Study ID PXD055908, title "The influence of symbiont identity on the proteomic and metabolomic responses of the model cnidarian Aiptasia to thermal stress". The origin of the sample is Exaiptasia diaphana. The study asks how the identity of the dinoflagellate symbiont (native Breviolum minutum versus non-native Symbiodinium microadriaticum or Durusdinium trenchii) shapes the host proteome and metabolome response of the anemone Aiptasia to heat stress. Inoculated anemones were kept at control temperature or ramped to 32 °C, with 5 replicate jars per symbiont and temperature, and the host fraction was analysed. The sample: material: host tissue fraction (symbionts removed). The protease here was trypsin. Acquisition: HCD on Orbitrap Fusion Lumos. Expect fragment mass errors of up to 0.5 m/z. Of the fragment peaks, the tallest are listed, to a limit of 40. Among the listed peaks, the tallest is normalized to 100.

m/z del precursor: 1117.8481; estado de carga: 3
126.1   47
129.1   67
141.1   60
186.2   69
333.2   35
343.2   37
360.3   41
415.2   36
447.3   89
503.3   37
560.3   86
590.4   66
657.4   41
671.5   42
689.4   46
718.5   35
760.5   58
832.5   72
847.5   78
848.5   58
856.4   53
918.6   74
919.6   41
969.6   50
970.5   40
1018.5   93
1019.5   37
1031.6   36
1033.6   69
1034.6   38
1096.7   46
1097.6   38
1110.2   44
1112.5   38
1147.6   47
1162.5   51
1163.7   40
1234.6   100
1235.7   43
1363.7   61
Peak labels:
m/z 360.3: y3 +NVK
m/z 447.3: y4 +S
m/z 560.3: y5 +L
m/z 689.4: y6 +E
m/z 760.5: y7 +A
m/z 847.5: y8 +S
m/z 918.6: y9 +A
m/z 1033.6: y10 +D
m/z 1162.5: y11 +E
m/z 1018.5: y27 3+
m/z 186.2: b1 +(+57.02)-K
m/z 415.2: b3 +ND
m/z 657.4: b5 +LE
m/z 856.4: b7 +AQ
m/z 969.6: b8 +L
m/z 129.1: y1-H2O
m/z 919.6: y9 iso1
m/z 1034.6: y10 iso1
m/z 1163.7: y11 iso1
Top candidate: (+57.02)-KNDLEAQLKEM(+15.99)SDQLEDEEDASAELSNVK 55%; KND(+57.02)LEAQLKEM(+15.99)SDQLEDEEDASAELSNVK 15%; KNDLE(+57.02)AQLKEM(+15.99)SDQLEDEEDASAELSNVK 5%; K(+57.02)NDLEAQLKEM(+15.99)SDQLEDEEDASAELSNVK 5%; anything else 20%